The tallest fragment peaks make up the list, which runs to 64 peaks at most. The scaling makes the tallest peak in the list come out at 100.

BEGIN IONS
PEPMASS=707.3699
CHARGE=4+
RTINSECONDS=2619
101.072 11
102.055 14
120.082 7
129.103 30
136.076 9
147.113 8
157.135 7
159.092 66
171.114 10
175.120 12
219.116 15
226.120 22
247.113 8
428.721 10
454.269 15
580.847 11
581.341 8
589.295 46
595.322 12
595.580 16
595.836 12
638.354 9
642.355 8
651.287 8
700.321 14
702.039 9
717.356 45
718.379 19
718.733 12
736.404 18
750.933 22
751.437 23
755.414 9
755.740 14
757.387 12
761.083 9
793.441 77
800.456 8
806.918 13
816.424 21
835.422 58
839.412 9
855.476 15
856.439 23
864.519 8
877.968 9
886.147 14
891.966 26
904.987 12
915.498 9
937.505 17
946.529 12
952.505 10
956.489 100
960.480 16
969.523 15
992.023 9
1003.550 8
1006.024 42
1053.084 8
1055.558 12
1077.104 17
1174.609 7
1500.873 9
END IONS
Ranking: {"GPAMTREEAVRSVEVGIEVVQGEIDR": "probable"}
PTMs: none
Molecular formula: C118H200N36O42S
Precursor mass error: +5.8 ppm
Matched intensity: 40%
Cleavages seen: 10 of 25
Source protein: Nicotinate-nucleotide--dimethylbenzimidazole phosphoribosyltransferase (cobT, A0A1M6EZJ1)
Fragment ions:
* 175.120 = y1+
* 589.295 = y5+
* 717.356 = y6+
* 816.424 = y7+
* 915.498 = y8+
* 226.120 = b3+
* 757.387 = b14++
* 806.918 = b15++
* 835.422 = b16++
* 891.966 = b17++
* 956.489 = b18++
* 1006.024 = b19++
* 1055.558 = b20++
* 700.321 = y6-NH3+
* 969.523 = y18-NH3++
* 101.072 = Imm-Q
* 102.055 = Imm-E

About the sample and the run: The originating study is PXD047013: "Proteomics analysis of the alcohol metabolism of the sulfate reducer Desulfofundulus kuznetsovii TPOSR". Organism: Desulfofundulus sp. TPOSR. Conditions of this sample: strain: TPOSR (DSM 110707); genome: GCF_011393055.1; material: cells; treatment: lactate (20 mM) as electron donor; time: mid-exponential phase. The protease here was trypsin. Spectra from Orbitrap Exploris 480, fragmentation method HCD.